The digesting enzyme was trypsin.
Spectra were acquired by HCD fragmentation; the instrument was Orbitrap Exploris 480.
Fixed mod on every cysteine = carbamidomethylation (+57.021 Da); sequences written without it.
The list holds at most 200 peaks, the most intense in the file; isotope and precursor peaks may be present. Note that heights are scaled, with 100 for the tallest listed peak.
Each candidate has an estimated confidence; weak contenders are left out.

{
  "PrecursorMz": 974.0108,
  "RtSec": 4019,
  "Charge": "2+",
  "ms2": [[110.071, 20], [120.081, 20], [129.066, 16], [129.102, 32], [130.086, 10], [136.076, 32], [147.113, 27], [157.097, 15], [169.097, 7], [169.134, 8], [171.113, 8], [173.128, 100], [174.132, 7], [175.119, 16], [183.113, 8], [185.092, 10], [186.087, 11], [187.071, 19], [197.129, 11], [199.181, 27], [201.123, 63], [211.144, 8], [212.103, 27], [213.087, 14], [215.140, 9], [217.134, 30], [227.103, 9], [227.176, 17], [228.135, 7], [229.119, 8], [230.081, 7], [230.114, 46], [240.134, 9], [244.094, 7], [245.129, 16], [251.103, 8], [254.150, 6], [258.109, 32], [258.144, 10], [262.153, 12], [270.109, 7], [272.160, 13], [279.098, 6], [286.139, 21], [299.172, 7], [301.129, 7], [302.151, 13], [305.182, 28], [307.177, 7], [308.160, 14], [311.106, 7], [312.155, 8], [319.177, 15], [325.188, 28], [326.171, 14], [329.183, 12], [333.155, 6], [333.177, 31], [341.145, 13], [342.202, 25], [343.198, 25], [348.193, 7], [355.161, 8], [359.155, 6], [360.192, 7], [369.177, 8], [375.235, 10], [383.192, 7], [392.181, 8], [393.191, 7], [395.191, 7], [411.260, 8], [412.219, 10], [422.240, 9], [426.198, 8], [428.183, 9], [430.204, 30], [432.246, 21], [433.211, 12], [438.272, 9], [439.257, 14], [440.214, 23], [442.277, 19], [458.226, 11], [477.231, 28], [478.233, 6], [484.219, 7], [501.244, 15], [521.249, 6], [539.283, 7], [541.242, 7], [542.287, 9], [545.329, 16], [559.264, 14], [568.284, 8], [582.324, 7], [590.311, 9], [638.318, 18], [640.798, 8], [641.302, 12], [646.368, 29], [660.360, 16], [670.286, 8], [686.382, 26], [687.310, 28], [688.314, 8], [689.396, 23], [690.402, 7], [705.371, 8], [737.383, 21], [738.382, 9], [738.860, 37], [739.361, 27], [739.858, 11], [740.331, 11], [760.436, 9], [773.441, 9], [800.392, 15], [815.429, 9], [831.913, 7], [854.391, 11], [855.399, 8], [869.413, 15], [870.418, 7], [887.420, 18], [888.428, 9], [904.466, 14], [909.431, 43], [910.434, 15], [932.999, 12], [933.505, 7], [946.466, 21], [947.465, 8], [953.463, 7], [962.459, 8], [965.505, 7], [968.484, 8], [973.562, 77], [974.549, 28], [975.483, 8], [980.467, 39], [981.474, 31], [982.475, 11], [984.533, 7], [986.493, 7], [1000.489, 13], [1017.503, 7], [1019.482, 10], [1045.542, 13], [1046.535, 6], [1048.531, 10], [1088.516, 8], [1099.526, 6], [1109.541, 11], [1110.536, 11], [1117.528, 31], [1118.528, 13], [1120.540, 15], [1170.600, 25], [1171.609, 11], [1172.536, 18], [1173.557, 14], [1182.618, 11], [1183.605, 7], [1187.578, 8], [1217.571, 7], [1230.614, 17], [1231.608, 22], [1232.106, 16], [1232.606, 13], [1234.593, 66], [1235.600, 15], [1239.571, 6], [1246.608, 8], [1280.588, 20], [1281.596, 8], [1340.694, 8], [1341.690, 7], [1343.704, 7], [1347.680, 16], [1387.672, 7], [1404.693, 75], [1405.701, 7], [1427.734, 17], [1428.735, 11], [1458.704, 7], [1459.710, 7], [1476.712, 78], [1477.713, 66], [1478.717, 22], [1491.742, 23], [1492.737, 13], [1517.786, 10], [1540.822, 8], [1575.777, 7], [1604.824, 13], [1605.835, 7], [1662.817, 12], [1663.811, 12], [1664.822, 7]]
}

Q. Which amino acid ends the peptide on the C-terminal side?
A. Lysine [K].

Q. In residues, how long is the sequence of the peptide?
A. Length: 18 residues.

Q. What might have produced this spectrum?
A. QTILSGLGEM(ox)QLDIVGEK, 99%

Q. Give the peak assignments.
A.
y1 147.113
y3 333.177
y4 432.246
y5 545.329
y6 660.360
y7 773.441
y9 1048.531
y11 1234.593
y12 1347.680
y13 1404.693
y14 1491.742
y15 1604.824
b2 230.114
b3 343.198
y1-H2O 129.102
y1-NH3 130.086
y2-H2O 258.144
y9-CH4SO 984.533
y11-CH4SO 1170.600
y11-NH3 1217.571
y13-NH3 1387.672
y14-CH4SO 1427.734
y15-CH4SO 1540.822
b2-H2O 212.103
b2-NH3 213.087
b3-H2O 325.188
b3-NH3 326.171
b4-H2O 438.272
b4-NH3 439.257
b6-H2O 582.324
prec-NH3 2+ 965.505
int(GLG) 228.135
int(VGE) 286.139
int(LDI) 342.202
y11-CH4SO isotope 1171.609
y11 isotope 1235.600
y13 isotope 1405.701
y14-CH4SO isotope 1428.735
y14 isotope 1492.737
y15 isotope 1605.835